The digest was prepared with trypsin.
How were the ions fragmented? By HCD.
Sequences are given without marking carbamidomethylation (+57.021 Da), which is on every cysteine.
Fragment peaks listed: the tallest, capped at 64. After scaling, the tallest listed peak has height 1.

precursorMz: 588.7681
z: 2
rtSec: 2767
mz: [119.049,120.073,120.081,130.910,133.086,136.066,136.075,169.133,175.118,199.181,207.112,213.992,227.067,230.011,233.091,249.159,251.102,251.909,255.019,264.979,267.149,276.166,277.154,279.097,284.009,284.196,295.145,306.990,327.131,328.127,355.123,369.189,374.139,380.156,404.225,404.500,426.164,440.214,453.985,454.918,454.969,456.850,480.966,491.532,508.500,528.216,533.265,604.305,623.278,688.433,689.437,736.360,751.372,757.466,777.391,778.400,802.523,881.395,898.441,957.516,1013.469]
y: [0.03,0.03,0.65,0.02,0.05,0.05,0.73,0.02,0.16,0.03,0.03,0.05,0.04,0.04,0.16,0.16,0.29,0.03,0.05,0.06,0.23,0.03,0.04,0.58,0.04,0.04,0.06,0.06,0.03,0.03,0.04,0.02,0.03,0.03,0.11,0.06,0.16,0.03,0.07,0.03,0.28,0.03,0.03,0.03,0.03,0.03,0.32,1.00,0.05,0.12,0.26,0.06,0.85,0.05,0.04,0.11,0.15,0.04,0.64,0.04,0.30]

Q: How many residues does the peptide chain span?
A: Residues: 9.

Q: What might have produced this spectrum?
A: YDFFAQ[Deamidated]QTR
P(correct): 98%
Not ruled out: none found

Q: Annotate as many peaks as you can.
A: 120.081 -> imm(F) | 136.075 -> imm(Y) | 175.118 -> y1 | 251.102 -> a2 | 267.149 -> FF-CO internal | 276.166 -> y2 | 279.097 -> b2 | 295.145 -> FF internal | 404.225 -> y3 | 426.164 -> b3 | 533.265 -> y4 | 604.305 -> y5 | 751.372 -> y6 | 898.441 -> y7 | 1013.469 -> y8

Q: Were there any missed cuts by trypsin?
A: The peptide contains none.

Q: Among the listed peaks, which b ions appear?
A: b2 and b3.

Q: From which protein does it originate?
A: Mesoderm induction early response protein 1 (MIER1, Q8N108), residues 336 to 344.

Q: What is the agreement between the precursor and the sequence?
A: Taking 588.7696 as the calculated m/z, the error equals -2.6 ppm.